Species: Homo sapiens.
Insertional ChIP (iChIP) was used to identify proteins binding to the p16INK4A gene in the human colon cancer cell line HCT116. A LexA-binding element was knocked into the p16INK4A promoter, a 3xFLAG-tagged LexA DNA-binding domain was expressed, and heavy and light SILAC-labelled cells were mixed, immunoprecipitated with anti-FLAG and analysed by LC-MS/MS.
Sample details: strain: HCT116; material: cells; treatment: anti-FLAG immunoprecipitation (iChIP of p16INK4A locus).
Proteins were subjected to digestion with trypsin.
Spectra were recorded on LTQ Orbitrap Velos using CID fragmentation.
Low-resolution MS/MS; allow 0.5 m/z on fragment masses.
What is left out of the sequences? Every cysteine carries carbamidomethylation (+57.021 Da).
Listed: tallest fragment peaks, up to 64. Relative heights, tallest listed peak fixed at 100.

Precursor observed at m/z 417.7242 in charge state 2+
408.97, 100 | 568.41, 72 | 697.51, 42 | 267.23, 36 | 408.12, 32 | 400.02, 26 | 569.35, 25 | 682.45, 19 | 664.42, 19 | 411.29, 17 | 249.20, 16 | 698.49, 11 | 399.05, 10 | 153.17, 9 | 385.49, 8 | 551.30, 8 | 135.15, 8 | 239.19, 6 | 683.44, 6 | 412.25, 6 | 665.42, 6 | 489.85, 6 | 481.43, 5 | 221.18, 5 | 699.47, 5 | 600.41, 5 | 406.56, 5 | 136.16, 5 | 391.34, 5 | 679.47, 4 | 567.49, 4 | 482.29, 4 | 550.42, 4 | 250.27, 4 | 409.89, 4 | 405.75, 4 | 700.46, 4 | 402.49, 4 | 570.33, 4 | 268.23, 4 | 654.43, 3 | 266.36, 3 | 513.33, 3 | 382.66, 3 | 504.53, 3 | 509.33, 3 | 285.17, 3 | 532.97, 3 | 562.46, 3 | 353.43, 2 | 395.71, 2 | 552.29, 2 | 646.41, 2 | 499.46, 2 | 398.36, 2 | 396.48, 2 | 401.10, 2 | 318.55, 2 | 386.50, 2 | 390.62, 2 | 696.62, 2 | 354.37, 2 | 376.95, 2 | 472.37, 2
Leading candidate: HESGASIK[Label:13C(6)]
Reliability: 0.99
Could also be: none
PTMs: a heavy SILAC label on K8 | Molecular formula: C28[13C]6H57N11O13 | Precursor error: -0.0 ppm | Matched intensity: 68% | Cleavages seen: 7 of 7 | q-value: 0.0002 | Measured neutral mass: 833.434 Da
Peak annotations: y1 = 153.17 | y2 = 266.36 | y3 = 353.43 | y5 = 481.43 | y6 = 568.41 | y7 = 697.51 | b2 = 267.23 | b4 = 411.29 | b6 = 569.35 | b7 = 682.45 | y6-H2O = 550.42 | y7-H2O = 679.47 | b2-H2O = 249.20 | b6-H2O = 551.30 | b7-H2O = 664.42 | a2 = 239.19 | p-H2O^2 = 408.97 | b4+i = 412.25 | b6-H2O+i = 552.29 | b6+i = 570.33 | b7-H2O+i = 665.42 | b7+i = 683.44 | y7+i = 698.49